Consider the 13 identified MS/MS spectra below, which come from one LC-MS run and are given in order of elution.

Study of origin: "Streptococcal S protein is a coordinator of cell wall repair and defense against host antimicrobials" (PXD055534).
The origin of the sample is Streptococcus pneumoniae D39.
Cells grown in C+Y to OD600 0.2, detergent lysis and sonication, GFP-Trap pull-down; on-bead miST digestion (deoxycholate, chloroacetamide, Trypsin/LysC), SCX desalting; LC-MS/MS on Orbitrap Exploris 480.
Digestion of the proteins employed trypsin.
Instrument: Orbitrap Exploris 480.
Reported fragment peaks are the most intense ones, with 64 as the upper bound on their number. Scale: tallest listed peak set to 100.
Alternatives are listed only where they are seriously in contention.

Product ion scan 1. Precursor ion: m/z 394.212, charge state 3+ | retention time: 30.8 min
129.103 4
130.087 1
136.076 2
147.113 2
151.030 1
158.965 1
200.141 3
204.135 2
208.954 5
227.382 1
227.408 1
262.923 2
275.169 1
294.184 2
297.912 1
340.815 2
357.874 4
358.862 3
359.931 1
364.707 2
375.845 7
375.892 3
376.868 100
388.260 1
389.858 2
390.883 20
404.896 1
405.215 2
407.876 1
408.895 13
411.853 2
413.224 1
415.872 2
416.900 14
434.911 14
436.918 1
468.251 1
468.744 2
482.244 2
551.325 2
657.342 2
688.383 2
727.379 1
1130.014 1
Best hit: NIQHHYLAGK [0.90]
Species: Streptococcus pneumoniae
Annotation:
129.103 4 y1-H2O
130.087 1 y1-NH3
136.076 2 imm Y
147.113 2 y1
151.030 1 none
158.965 1 none
200.141 3 a2
204.135 2 y2
208.954 5 none
227.382 1 none
227.408 1 none
262.923 2 none
275.169 1 y3
294.184 2 none
297.912 1 none
340.815 2 none
357.874 4 none
358.862 3 none
359.931 1 none
364.707 2 none
375.845 7 none
375.892 3 none
376.868 100 none
388.260 1 y4
389.858 2 none
390.883 20 none
404.896 1 none
405.215 2 none
407.876 1 none
408.895 13 none
411.853 2 none
413.224 1 y7²⁺
415.872 2 none
416.900 14 none
434.911 14 none
436.918 1 none
468.251 1 none
468.744 2 y8-NH3²⁺
482.244 2 none
551.325 2 y5
657.342 2 none
688.383 2 y6
727.379 1 none
1130.014 1 none

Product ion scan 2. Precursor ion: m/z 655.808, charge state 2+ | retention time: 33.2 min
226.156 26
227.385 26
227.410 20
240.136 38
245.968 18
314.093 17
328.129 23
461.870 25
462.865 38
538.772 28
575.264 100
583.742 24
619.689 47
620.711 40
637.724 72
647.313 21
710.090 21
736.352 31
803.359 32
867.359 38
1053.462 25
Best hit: KEFTETPKDSE [0.90]
Species: Streptococcus pneumoniae
Annotation:
226.156 26 none
227.385 26 none
227.410 20 none
240.136 38 b2-H2O
245.968 18 none
314.093 17 none
328.129 23 none
461.870 25 none
462.865 38 none
538.772 28 b9²⁺
575.264 100 y5
583.742 24 none
619.689 47 none
620.711 40 none
637.724 72 none
647.313 21 none
710.090 21 none
736.352 31 b6
803.359 32 none
867.359 38 none
1053.462 25 y9

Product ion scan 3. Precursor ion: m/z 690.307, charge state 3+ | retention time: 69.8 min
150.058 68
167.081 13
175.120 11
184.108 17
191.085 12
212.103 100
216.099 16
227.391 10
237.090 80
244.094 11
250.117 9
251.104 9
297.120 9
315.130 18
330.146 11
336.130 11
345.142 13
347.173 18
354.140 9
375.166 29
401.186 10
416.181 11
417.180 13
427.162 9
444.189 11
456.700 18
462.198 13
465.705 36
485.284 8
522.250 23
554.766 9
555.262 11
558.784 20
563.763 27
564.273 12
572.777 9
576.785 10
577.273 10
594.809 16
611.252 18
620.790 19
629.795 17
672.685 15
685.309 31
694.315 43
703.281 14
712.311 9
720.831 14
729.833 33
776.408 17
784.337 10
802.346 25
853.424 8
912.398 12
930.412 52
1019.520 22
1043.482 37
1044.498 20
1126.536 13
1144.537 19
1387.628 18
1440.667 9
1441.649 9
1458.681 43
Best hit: ESHPHDVQITNEAPNYSM [0.99]
Species: Streptococcus pneumoniae
Annotation:
150.058 68 y1
167.081 13 none
175.120 11 none
184.108 17 int. PN-CO
191.085 12 none
212.103 100 int. PN
216.099 16 int. TN
227.391 10 none
237.090 80 y2
244.094 11 int. NE
250.117 9 none
251.104 9 int. YS
297.120 9 int. NEA-H2O
315.130 18 int. NEA
330.146 11 none
336.130 11 b3-H2O
345.142 13 int. TNE
347.173 18 none
354.140 9 b3
375.166 29 int. PNY
401.186 10 none
416.181 11 int. TNEA
417.180 13 none
427.162 9 none
444.189 11 none
456.700 18 b8-H2O²⁺
462.198 13 int. PNYS
465.705 36 b8²⁺
485.284 8 none
522.250 23 b9²⁺
554.766 9 none
555.262 11 none
558.784 20 none
563.763 27 b10-H2O²⁺
564.273 12 none
572.777 9 b10²⁺
576.785 10 none
577.273 10 int. PHDVQ
594.809 16 none
611.252 18 y5
620.790 19 b11-H2O²⁺
629.795 17 b11²⁺
672.685 15 none
685.309 31 b12-H2O²⁺
694.315 43 b12²⁺
703.281 14 b6
712.311 9 none
720.831 14 b13-H2O²⁺
729.833 33 b13²⁺
776.408 17 none
784.337 10 b7-H2O
802.346 25 b7
853.424 8 none
912.398 12 b8-H2O
930.412 52 b8
1019.520 22 none
1043.482 37 b9
1044.498 20 none
1126.536 13 b10-H2O
1144.537 19 b10
1387.628 18 b12
1440.667 9 b13-H2O
1441.649 9 b13-NH3
1458.681 43 b13

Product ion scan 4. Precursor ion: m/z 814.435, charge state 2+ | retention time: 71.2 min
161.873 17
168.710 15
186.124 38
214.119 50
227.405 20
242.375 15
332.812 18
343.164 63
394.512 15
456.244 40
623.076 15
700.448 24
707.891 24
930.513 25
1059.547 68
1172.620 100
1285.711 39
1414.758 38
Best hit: NVEIIEDDKQGVIR [0.90]
Species: Streptococcus pneumoniae
Annotation:
161.873 17 none
168.710 15 none
186.124 38 a2
214.119 50 b2
227.405 20 none
242.375 15 none
332.812 18 none
343.164 63 b3
394.512 15 none
456.244 40 b4
623.076 15 none
700.448 24 y6
707.891 24 y12²⁺
930.513 25 y8
1059.547 68 y9
1172.620 100 y10
1285.711 39 y11
1414.758 38 y12

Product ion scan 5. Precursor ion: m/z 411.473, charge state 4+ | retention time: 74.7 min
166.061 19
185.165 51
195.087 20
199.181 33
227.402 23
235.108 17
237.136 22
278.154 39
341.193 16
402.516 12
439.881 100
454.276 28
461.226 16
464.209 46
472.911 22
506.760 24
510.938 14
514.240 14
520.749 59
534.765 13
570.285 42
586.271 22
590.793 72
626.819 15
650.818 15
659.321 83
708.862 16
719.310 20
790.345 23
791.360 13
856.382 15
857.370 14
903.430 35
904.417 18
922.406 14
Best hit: IIVHGENRFDALMK [0.90]
Species: Streptococcus pneumoniae
Annotation:
166.061 19 none
185.165 51 none
195.087 20 none
199.181 33 a2
227.402 23 none
235.108 17 none
237.136 22 none
278.154 39 y2
341.193 16 none
402.516 12 none
439.881 100 y11³⁺
454.276 28 none
461.226 16 none
464.209 46 none
472.911 22 y12³⁺
506.760 24 none
510.938 14 none
514.240 14 none
520.749 59 none
534.765 13 none
570.285 42 none
586.271 22 none
590.793 72 y10²⁺
626.819 15 b11²⁺
650.818 15 y11-NH3²⁺
659.321 83 y11²⁺
708.862 16 y12²⁺
719.310 20 none
790.345 23 none
791.360 13 none
856.382 15 none
857.370 14 none
903.430 35 none
904.417 18 none
922.406 14 none

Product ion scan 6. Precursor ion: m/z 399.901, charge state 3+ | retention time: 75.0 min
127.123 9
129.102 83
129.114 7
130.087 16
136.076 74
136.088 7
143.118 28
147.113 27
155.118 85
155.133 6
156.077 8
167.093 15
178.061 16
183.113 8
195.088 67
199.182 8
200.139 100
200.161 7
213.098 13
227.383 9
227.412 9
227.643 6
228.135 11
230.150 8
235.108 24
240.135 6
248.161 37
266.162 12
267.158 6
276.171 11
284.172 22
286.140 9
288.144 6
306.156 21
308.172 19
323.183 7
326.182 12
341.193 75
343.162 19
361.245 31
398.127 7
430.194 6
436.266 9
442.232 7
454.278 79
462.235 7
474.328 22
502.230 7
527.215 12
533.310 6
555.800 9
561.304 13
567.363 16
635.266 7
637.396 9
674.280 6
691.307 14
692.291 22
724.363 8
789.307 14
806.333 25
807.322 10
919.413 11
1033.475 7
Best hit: FKGEVYILTK [0.99]
Species: Streptococcus pneumoniae
Annotation:
127.123 9 none
129.102 83 y1-H2O
129.114 7 none
130.087 16 y1-NH3
136.076 74 imm Y
136.088 7 none
143.118 28 none
147.113 27 y1
155.118 85 none
155.133 6 none
156.077 8 none
167.093 15 none
178.061 16 none
183.113 8 none
195.088 67 none
199.182 8 none
200.139 100 none
200.161 7 none
213.098 13 none
227.383 9 none
227.412 9 none
227.643 6 none
228.135 11 none
230.150 8 y2-H2O
235.108 24 none
240.135 6 none
248.161 37 y2
266.162 12 none
267.158 6 none
276.171 11 b2
284.172 22 none
286.140 9 int. GEV
288.144 6 none
306.156 21 none
308.172 19 none
323.183 7 none
326.182 12 none
341.193 75 none
343.162 19 none
361.245 31 y3
398.127 7 none
430.194 6 none
436.266 9 none
442.232 7 none
454.278 79 none
462.235 7 b4
474.328 22 y4
502.230 7 none
527.215 12 none
533.310 6 a5
555.800 9 none
561.304 13 b5
567.363 16 none
635.266 7 none
637.396 9 y5
674.280 6 none
691.307 14 none
692.291 22 none
724.363 8 b6
789.307 14 none
806.333 25 none
807.322 10 none
919.413 11 none
1033.475 7 none

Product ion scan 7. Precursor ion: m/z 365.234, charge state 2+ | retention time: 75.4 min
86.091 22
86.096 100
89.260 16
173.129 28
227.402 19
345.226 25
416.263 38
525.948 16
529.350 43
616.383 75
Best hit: LSLAIGR [0.99]
Species: Streptococcus pneumoniae
Annotation:
86.091 22 none
86.096 100 imm L/I
89.260 16 none
173.129 28 a2
227.402 19 none
345.226 25 y3
416.263 38 y4
525.948 16 none
529.350 43 y5
616.383 75 y6

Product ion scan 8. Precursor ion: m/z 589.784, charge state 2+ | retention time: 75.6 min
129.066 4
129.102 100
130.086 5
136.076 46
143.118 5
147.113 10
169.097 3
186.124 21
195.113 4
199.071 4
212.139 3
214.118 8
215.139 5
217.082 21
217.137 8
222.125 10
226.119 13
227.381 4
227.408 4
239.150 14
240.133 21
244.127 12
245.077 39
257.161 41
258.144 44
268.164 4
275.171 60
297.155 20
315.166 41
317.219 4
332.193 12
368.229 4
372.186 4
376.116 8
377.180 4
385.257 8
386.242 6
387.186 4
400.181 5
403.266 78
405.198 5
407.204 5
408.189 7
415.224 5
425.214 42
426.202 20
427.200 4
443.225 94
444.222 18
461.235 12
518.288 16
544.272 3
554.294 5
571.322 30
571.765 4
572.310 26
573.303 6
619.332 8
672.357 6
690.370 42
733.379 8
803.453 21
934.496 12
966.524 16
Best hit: DEMIATIEEK [0.99]
Species: Streptococcus pneumoniae
Annotation:
129.066 4 none
129.102 100 y1-H2O
130.086 5 y1-NH3
136.076 46 none
143.118 5 none
147.113 10 y1
169.097 3 none
186.124 21 none
195.113 4 none
199.071 4 none
212.139 3 none
214.118 8 none
215.139 5 none
217.082 21 a2
217.137 8 none
222.125 10 none
226.119 13 none
227.381 4 none
227.408 4 none
239.150 14 none
240.133 21 none
244.127 12 none
245.077 39 b2
257.161 41 none
258.144 44 y2-H2O
268.164 4 none
275.171 60 none
297.155 20 none
315.166 41 none
317.219 4 none
332.193 12 none
368.229 4 none
372.186 4 none
376.116 8 b3
377.180 4 none
385.257 8 none
386.242 6 none
387.186 4 y3-H2O
400.181 5 none
403.266 78 none
405.198 5 y3
407.204 5 none
408.189 7 none
415.224 5 none
425.214 42 none
426.202 20 none
427.200 4 none
443.225 94 none
444.222 18 none
461.235 12 none
518.288 16 y4
544.272 3 none
554.294 5 none
571.322 30 none
571.765 4 none
572.310 26 none
573.303 6 none
619.332 8 y5
672.357 6 y6-H2O
690.370 42 y6
733.379 8 none
803.453 21 y7
934.496 12 y8
966.524 16 none

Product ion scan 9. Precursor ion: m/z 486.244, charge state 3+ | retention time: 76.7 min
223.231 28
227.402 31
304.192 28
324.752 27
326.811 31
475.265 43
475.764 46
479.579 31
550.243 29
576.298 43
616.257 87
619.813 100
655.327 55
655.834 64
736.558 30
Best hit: FASSDLNDLYRR [0.90]
Species: Streptococcus pneumoniae
Annotation:
223.231 28 none
227.402 31 none
304.192 28 y4²⁺
324.752 27 none
326.811 31 none
475.265 43 y7²⁺
475.764 46 y7²⁺ 13C
479.579 31 none
550.243 29 none
576.298 43 y9²⁺
616.257 87 none
619.813 100 y10²⁺
655.327 55 y11²⁺
655.834 64 y11²⁺ 13C
736.558 30 none

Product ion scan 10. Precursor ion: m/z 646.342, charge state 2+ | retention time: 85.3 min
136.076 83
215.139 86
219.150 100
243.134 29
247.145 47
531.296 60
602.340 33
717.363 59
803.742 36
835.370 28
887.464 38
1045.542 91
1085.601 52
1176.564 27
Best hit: FVASGIDAPVGMK [0.90]
Species: Streptococcus pneumoniae
Annotation:
136.076 83 none
215.139 86 none
219.150 100 a2
243.134 29 none
247.145 47 b2
531.296 60 y5
602.340 33 y6
717.363 59 y7
803.742 36 none
835.370 28 none
887.464 38 y9
1045.542 91 y11
1085.601 52 none
1176.564 27 none

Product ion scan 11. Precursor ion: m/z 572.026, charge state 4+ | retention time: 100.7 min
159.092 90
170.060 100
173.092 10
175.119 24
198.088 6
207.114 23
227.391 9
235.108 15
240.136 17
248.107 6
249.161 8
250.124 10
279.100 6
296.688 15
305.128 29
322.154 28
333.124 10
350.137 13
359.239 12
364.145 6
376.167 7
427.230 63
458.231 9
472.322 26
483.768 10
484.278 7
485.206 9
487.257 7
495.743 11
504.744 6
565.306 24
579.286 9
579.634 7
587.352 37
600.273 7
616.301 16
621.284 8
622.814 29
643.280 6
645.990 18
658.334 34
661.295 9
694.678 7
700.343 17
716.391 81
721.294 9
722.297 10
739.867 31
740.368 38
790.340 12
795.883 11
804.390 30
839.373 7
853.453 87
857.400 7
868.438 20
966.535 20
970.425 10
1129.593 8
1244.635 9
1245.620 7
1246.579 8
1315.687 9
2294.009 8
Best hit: WYAEKEYADYLHEDLAIR [0.99]
Species: Streptococcus pneumoniae
Annotation:
159.092 90 imm W
170.060 100 none
173.092 10 none
175.119 24 y1
198.088 6 none
207.114 23 int. YA-CO
227.391 9 none
235.108 15 int. YA
240.136 17 none
248.107 6 none
249.161 8 none
250.124 10 none
279.100 6 none
296.688 15 none
305.128 29 none
322.154 28 a2
333.124 10 none
350.137 13 int. YAD
359.239 12 y3
364.145 6 none
376.167 7 none
427.230 63 y7²⁺
458.231 9 none
472.322 26 y4
483.768 10 y8²⁺
484.278 7 none
485.206 9 none
487.257 7 none
495.743 11 none
504.744 6 none
565.306 24 y9²⁺
579.286 9 y14³⁺
579.634 7 none
587.352 37 y5
600.273 7 none
616.301 16 none
621.284 8 none
622.814 29 y10²⁺
643.280 6 none
645.990 18 y16³⁺
658.334 34 y11²⁺
661.295 9 b5-NH3
694.678 7 none
700.343 17 y17³⁺
716.391 81 y6
721.294 9 none
722.297 10 none
739.867 31 y12²⁺
740.368 38 y12²⁺ 13C
790.340 12 b6-NH3
795.883 11 y13-NH3²⁺
804.390 30 y13²⁺
839.373 7 none
853.453 87 y7
857.400 7 none
868.438 20 y14²⁺
966.535 20 y8
970.425 10 b7
1129.593 8 y9
1244.635 9 y10
1245.620 7 none
1246.579 8 none
1315.687 9 y11
2294.009 8 none

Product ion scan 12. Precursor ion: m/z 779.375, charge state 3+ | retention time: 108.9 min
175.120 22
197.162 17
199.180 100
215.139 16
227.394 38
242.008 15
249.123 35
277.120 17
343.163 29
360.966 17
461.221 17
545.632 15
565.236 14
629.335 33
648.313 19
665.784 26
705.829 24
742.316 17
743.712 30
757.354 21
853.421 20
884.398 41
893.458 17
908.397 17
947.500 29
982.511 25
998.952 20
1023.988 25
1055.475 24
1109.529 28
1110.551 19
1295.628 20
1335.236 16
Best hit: LLNDLDELDWSESIKDM[Oxidation]QR [0.90]
Species: Streptococcus pneumoniae
Annotation:
175.120 22 y1
197.162 17 none
199.180 100 a2
215.139 16 none
227.394 38 none
242.008 15 none
249.123 35 none
277.120 17 none
343.163 29 int. LND
360.966 17 none
461.221 17 none
545.632 15 none
565.236 14 y4
629.335 33 y5-CH4SO
648.313 19 y10²⁺
665.784 26 none
705.829 24 y11²⁺
742.316 17 none
743.712 30 none
757.354 21 none
853.421 20 none
884.398 41 y14²⁺
893.458 17 y7
908.397 17 none
947.500 29 none
982.511 25 none
998.952 20 none
1023.988 25 none
1055.475 24 y17²⁺
1109.529 28 y9
1110.551 19 none
1295.628 20 y10
1335.236 16 none

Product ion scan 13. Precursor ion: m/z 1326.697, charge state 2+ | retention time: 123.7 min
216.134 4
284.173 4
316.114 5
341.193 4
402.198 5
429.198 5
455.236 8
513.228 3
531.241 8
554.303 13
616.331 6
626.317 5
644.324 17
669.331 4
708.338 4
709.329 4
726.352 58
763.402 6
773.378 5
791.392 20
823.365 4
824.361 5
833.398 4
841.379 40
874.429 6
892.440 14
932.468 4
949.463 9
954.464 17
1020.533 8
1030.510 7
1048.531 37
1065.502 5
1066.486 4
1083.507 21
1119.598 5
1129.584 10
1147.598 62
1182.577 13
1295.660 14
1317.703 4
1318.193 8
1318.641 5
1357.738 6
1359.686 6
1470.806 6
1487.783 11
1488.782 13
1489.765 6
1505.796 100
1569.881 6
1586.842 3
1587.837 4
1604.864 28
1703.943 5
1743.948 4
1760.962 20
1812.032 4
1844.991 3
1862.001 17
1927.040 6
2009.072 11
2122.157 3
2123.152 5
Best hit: SKGEELFTGVVPILVELDGDVNGHK [0.99]
Species: Aequorea victoria
Annotation:
216.134 4 b2
284.173 4 y2
316.114 5 int. GEE
341.193 4 y3
402.198 5 b4
429.198 5 int. GEEL
455.236 8 y4
513.228 3 b5-H2O
531.241 8 b5
554.303 13 y5
616.331 6 a6
626.317 5 b6-H2O
644.324 17 b6
669.331 4 y6
708.338 4 y7-H2O
709.329 4 y7-NH3
726.352 58 y7
763.402 6 a7
773.378 5 b7-H2O
791.392 20 b7
823.365 4 y8-H2O
824.361 5 y8-NH3
833.398 4 none
841.379 40 y8
874.429 6 b8-H2O
892.440 14 b8
932.468 4 none
949.463 9 b9
954.464 17 y9
1020.533 8 a10
1030.510 7 none
1048.531 37 b10
1065.502 5 y10-H2O
1066.486 4 y10-NH3
1083.507 21 y10
1119.598 5 a11
1129.584 10 b11-H2O
1147.598 62 b11
1182.577 13 y11
1295.660 14 y12
1317.703 4 parent-H2O²⁺
1318.193 8 parent-NH3²⁺
1318.641 5 none
1357.738 6 b13
1359.686 6 none
1470.806 6 none
1487.783 11 y14-H2O
1488.782 13 y14-NH3
1489.765 6 none
1505.796 100 y14
1569.881 6 b15
1586.842 3 y15-H2O
1587.837 4 y15-NH3
1604.864 28 y15
1703.943 5 y16
1743.948 4 none
1760.962 20 y17
1812.032 4 none
1844.991 3 y18-NH3
1862.001 17 y18
1927.040 6 b18
2009.072 11 y19
2122.157 3 y20
2123.152 5 y20 13C